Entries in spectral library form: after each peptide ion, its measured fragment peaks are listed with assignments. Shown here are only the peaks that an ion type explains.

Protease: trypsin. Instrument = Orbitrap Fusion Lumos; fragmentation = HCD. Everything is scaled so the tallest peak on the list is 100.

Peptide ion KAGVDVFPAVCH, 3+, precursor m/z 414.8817
110.071   9% (H immonium)
120.080   100% (b3-H2O++)
156.076   21% (y1)
259.086   24% (y2)
263.625   12% (y5++)
277.154   17% (b6-NH3++)
429.191   9% (y4)
471.255   11% (b5)
526.243   14% (y5)
570.324   13% (b6)
Chance of being right: 99%